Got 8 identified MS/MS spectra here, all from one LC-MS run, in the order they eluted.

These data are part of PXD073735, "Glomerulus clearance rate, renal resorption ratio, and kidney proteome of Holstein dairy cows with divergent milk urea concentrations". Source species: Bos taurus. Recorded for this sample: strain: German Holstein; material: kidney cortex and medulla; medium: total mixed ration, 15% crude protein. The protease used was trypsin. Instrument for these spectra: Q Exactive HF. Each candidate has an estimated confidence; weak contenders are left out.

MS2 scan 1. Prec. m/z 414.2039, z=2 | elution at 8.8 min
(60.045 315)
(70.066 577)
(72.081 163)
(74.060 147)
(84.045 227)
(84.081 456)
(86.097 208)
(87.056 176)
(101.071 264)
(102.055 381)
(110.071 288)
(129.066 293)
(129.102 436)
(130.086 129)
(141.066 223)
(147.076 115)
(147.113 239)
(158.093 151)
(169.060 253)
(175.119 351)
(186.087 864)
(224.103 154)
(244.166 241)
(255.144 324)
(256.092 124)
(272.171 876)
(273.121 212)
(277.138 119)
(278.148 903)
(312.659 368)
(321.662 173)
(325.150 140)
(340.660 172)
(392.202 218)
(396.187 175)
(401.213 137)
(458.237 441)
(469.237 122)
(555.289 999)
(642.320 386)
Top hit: ANSPGEPR
Est. probability: 0.99
Molecular formula: C33H54N12O13 | Precursor mass error: -0.1 ppm | Cleavages seen: 6 of 7 | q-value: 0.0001 | Taxon: Bos taurus | Measured neutral mass: 826.393 Da | Residues whose order the peaks leave open: A1-N2
Peaks accounted for:
(60.045 315) Imm-S
(70.066 577) Imm-P
(72.081 163) ?
(74.060 147) ?
(84.045 227) Imm-E-H2O
(84.081 456) ?
(86.097 208) ?
(87.056 176) Imm-N
(101.071 264) ?
(102.055 381) Imm-E
(110.071 288) ?
(129.066 293) ?
(129.102 436) ?
(130.086 129) ?
(141.066 223) ?
(147.076 115) ?
(147.113 239) ?
(158.093 151) a2
(169.060 253) b2-NH3
(175.119 351) y1
(186.087 864) b2
(224.103 154) ?
(244.166 241) ?
(255.144 324) y2-NH3
(256.092 124) b3-NH3
(272.171 876) y2
(273.121 212) b3
(277.138 119) ?
(278.148 903) y5++
(312.659 368) y6-H2O++
(321.662 173) y6++
(325.150 140) ?
(340.660 172) ?
(392.202 218) ?
(396.187 175) ?
(401.213 137) y3
(458.237 441) y4
(469.237 122) ?
(555.289 999) y5
(642.320 386) y6

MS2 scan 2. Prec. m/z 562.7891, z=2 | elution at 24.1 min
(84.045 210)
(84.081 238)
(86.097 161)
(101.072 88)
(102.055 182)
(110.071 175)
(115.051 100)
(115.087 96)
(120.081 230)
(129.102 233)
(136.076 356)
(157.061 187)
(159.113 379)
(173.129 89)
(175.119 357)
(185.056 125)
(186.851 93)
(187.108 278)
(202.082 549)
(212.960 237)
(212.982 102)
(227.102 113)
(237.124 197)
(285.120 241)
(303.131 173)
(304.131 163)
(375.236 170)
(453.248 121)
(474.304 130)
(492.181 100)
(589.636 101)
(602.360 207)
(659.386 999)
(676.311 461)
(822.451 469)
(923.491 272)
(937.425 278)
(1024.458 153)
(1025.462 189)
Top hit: SNTYGQVTVR
Est. probability: 0.99
Molecular formula: C47H77N15O17 | Precursor mass error: +1.3 ppm | Cleavages seen: 7 of 9 | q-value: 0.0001 | Taxon: Bos taurus | Measured neutral mass: 1123.564 Da | Residues whose order the peaks leave open: S1-N2, T8-V9
Peaks accounted for:
(84.045 210) Imm-Q-NH3
(84.081 238) ?
(86.097 161) ?
(101.072 88) Imm-Q
(102.055 182) ?
(110.071 175) ?
(115.051 100) ?
(115.087 96) ?
(120.081 230) ?
(129.102 233) ?
(136.076 356) Imm-Y
(157.061 187) ?
(159.113 379) ?
(173.129 89) ?
(175.119 357) y1
(185.056 125) b2-NH3
(186.851 93) ?
(187.108 278) ?
(202.082 549) b2
(212.960 237) ?
(212.982 102) ?
(227.102 113) ?
(237.124 197) ?
(285.120 241) b3-H2O
(303.131 173) b3
(304.131 163) ?
(375.236 170) y3
(453.248 121) y8-H2O++
(474.304 130) y4
(492.181 100) ?
(589.636 101) ?
(602.360 207) y5
(659.386 999) y6
(676.311 461) ?
(822.451 469) y7
(923.491 272) y8
(937.425 278) ?
(1024.458 153) ?
(1025.462 189) ?

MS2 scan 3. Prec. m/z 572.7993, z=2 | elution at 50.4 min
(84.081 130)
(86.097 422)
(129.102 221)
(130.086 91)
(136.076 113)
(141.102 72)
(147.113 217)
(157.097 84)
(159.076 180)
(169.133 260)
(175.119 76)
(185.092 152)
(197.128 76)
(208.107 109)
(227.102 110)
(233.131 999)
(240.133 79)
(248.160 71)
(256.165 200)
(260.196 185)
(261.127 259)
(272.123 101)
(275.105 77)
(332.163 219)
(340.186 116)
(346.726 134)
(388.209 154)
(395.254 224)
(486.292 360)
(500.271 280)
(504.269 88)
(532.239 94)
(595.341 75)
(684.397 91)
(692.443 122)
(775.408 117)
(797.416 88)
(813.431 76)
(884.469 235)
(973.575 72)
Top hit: M(ox)LAEPHFKR
Est. probability: 0.99
Molecular formula: C51H81N15O13S | Precursor mass error: -1.6 ppm | Cleavages seen: 4 of 8 | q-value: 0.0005 | Taxon: Bos taurus | Measured neutral mass: 1143.584 Da | Residues whose order the peaks leave open: M1-L2, P5-K8
Peaks accounted for:
(84.081 130) Imm-K-NH3
(86.097 422) Imm-L/I
(129.102 221) ?
(130.086 91) ?
(136.076 113) ?
(141.102 72) ?
(147.113 217) ?
(157.097 84) ?
(159.076 180) ?
(169.133 260) ?
(175.119 76) y1
(185.092 152) ?
(197.128 76) b2-CH4SO
(208.107 109) ?
(227.102 110) ?
(233.131 999) a2
(240.133 79) ?
(248.160 71) ?
(256.165 200) ?
(260.196 185) ?
(261.127 259) b2
(272.123 101) ?
(275.105 77) ?
(332.163 219) b3
(340.186 116) ?
(346.726 134) ?
(388.209 154) ?
(395.254 224) ?
(486.292 360) ?
(500.271 280) ?
(504.269 88) ?
(532.239 94) ?
(595.341 75) ?
(684.397 91) y5
(692.443 122) ?
(775.408 117) ?
(797.416 88) ?
(813.431 76) y6
(884.469 235) y7
(973.575 72) ?

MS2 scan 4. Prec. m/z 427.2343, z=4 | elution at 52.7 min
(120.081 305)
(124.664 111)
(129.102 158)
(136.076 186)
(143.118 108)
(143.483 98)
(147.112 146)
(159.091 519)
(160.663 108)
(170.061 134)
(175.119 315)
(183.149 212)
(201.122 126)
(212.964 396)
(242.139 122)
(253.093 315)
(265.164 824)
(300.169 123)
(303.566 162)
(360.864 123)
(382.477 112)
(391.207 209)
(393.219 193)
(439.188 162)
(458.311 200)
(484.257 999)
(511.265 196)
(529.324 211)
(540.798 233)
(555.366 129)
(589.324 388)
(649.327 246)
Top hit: QTLWPLSVHDPTRR
Est. probability: 0.90
Molecular formula: C76H120N24O21 | Precursor mass error: +1.2 ppm | Cleavages seen: 6 of 13 | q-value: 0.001 | Taxon: Bos taurus | Measured neutral mass: 1704.908 Da | Residues whose order the peaks leave open: Q1-W4, S7-V8, H9-D10, P11-R13
Peaks accounted for:
(120.081 305) ?
(124.664 111) ?
(129.102 158) ?
(136.076 186) ?
(143.118 108) ?
(143.483 98) ?
(147.112 146) ?
(159.091 519) Imm-W
(160.663 108) ?
(170.061 134) ?
(175.119 315) y1
(183.149 212) ?
(201.122 126) int. LS
(212.964 396) ?
(242.139 122) ?
(253.093 315) int. HD
(265.164 824) y4++
(300.169 123) int. LW
(303.566 162) ?
(360.864 123) y9+++
(382.477 112) ?
(391.207 209) y6++
(393.219 193) y10+++
(439.188 162) ?
(458.311 200) ?
(484.257 999) y8++
(511.265 196) ?
(529.324 211) y4
(540.798 233) y9++
(555.366 129) ?
(589.324 388) y10++
(649.327 246) int. PLSVHD

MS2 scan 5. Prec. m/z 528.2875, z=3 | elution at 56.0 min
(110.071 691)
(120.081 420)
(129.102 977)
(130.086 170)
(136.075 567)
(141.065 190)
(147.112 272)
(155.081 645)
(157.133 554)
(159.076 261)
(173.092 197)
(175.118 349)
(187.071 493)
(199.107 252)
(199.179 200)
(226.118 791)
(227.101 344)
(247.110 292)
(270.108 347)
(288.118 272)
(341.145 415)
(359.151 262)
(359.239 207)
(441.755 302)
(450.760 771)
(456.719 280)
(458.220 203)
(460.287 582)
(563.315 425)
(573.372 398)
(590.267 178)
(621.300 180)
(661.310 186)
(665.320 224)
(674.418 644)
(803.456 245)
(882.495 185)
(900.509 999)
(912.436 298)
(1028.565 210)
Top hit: GETAVPGAPETLTALR
Est. probability: 0.99
Molecular formula: C68H115N19O24 | Precursor mass error: +2.8 ppm | Cleavages seen: 12 of 15 | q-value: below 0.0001 | Taxon: Bos taurus | Measured neutral mass: 1581.841 Da | Residues whose order the peaks leave open: G1-E2, G7-A8, A14-L15
Peaks accounted for:
(110.071 691) ?
(120.081 420) ?
(129.102 977) ?
(130.086 170) ?
(136.075 567) ?
(141.065 190) ?
(147.112 272) ?
(155.081 645) int. PG
(157.133 554) ?
(159.076 261) a2
(173.092 197) int. TA
(175.118 349) y1
(187.071 493) b2
(199.107 252) int. PE-CO
(199.179 200) ?
(226.118 791) int. PGA
(227.101 344) int. PE
(247.110 292) ?
(270.108 347) b3-H2O
(288.118 272) b3
(341.145 415) b4-H2O
(359.151 262) b4
(359.239 207) y3
(441.755 302) y8-H2O++
(450.760 771) y8++
(456.719 280) ?
(458.220 203) b5
(460.287 582) y4
(563.315 425) y11++
(573.372 398) y5
(590.267 178) ?
(621.300 180) ?
(661.310 186) ?
(665.320 224) b8-H2O
(674.418 644) y6
(803.456 245) y7
(882.495 185) y8-H2O
(900.509 999) y8
(912.436 298) ?
(1028.565 210) y10

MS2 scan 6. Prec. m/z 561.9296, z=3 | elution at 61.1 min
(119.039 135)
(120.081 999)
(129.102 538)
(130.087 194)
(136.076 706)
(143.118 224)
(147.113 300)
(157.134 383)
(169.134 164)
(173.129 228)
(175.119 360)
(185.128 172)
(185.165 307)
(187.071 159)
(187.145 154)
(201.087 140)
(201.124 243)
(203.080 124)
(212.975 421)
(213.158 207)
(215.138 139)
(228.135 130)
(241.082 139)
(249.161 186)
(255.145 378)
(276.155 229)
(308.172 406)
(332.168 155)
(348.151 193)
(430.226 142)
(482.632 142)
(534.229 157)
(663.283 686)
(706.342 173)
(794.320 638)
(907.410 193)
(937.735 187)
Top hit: IAEFTTNLMEEEEK
Est. probability: 0.90
Molecular formula: C72H114N16O28S | Precursor mass error: -2.3 ppm | Cleavages seen: 6 of 13 | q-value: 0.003 | Taxon: Bos taurus | Measured neutral mass: 1682.767 Da | Residues whose order the peaks leave open: I1-A2, E3-N7
Peaks accounted for:
(119.039 135) ?
(120.081 999) Imm-F
(129.102 538) y1-H2O
(130.087 194) y1-NH3
(136.076 706) ?
(143.118 224) ?
(147.113 300) y1
(157.134 383) a2
(169.134 164) ?
(173.129 228) ?
(175.119 360) ?
(185.128 172) b2
(185.165 307) ?
(187.071 159) ?
(187.145 154) ?
(201.087 140) ?
(201.124 243) ?
(203.080 124) ?
(212.975 421) ?
(213.158 207) ?
(215.138 139) ?
(228.135 130) ?
(241.082 139) ?
(249.161 186) ?
(255.145 378) ?
(276.155 229) y2
(308.172 406) ?
(332.168 155) ?
(348.151 193) ?
(430.226 142) int. TTNL
(482.632 142) ?
(534.229 157) ?
(663.283 686) y5
(706.342 173) ?
(794.320 638) y6
(907.410 193) y7
(937.735 187) ?

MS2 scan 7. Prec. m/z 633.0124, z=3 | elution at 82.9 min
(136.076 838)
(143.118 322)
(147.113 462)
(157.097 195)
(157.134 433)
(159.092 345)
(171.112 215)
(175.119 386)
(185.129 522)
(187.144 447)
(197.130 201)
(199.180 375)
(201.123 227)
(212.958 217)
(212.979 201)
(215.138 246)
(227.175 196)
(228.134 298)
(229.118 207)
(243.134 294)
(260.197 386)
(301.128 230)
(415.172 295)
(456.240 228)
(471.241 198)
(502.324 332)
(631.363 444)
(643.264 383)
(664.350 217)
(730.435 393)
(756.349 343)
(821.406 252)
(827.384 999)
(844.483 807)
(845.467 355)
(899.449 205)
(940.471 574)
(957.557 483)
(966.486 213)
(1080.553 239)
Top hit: YHNPMIALLNVELELK
Est. probability: 0.99
Molecular formula: C87H141N21O24S | Precursor mass error: -1.3 ppm | Cleavages seen: 12 of 15 | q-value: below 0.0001 | Taxon: Bos taurus | Measured neutral mass: 1896.015 Da | Residues whose order the peaks leave open: Y1-H2, P4-M5, L13-E14
Peaks accounted for:
(136.076 838) Imm-Y
(143.118 322) ?
(147.113 462) y1
(157.097 195) ?
(157.134 433) int. IA-CO
(159.092 345) ?
(171.112 215) ?
(175.119 386) ?
(185.129 522) int. IA
(187.144 447) ?
(197.130 201) ?
(199.180 375) int. LL-CO
(201.123 227) int. VE-CO
(212.958 217) ?
(212.979 201) ?
(215.138 246) int. EL-CO
(227.175 196) int. LL
(228.134 298) int. LN
(229.118 207) int. VE
(243.134 294) int. EL
(260.197 386) y2
(301.128 230) b2
(415.172 295) b3
(456.240 228) ?
(471.241 198) int. VELE
(502.324 332) y4
(631.363 444) y5
(643.264 383) b5
(664.350 217) ?
(730.435 393) y6
(756.349 343) b6
(821.406 252) ?
(827.384 999) b7
(844.483 807) y7
(845.467 355) ?
(899.449 205) ?
(940.471 574) b8
(957.557 483) y8
(966.486 213) ?
(1080.553 239) ?

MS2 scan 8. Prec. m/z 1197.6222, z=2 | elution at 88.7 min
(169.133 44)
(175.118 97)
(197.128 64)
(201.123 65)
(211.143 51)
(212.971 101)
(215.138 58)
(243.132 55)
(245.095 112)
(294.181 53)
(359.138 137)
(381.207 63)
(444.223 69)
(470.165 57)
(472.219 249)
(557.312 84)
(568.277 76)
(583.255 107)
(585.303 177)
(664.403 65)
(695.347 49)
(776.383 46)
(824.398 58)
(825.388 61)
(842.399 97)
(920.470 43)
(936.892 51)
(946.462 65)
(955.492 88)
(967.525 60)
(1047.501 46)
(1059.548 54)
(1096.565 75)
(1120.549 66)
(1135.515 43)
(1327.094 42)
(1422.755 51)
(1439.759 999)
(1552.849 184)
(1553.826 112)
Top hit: LEQPM(ox)NLIPFVETAMGLLSFK
Est. probability: 0.90
Molecular formula: C110H176N24O31S2 | Precursor mass error: -3.2 ppm | Cleavages seen: 8 of 20 | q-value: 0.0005 | Measured neutral mass: 2393.230 Da | Residues whose order the peaks leave open: L1-E2, Q3-L7, P9-V11, T13-M15, G16-L18, F20-K21
Peaks accounted for:
(169.133 44) ?
(175.118 97) ?
(197.128 64) ?
(201.123 65) int. LS
(211.143 51) int. IP
(212.971 101) ?
(215.138 58) a2
(243.132 55) b2
(245.095 112) int. PM(ox)
(294.181 53) y2
(359.138 137) int. PM(ox)N
(381.207 63) y3
(444.223 69) ?
(470.165 57) ?
(472.219 249) int. PM(ox)NL
(557.312 84) ?
(568.277 76) ?
(583.255 107) ?
(585.303 177) int. PM(ox)NLI
(664.403 65) y6
(695.347 49) ?
(776.383 46) ?
(824.398 58) b7-H2O
(825.388 61) b7-NH3
(842.399 97) b7
(920.470 43) ?
(936.892 51) ?
(946.462 65) ?
(955.492 88) b8
(967.525 60) y9
(1047.501 46) ?
(1059.548 54) ?
(1096.565 75) y10
(1120.549 66) ?
(1135.515 43) ?
(1327.094 42) ?
(1422.755 51) ?
(1439.759 999) y13
(1552.849 184) y14
(1553.826 112) ?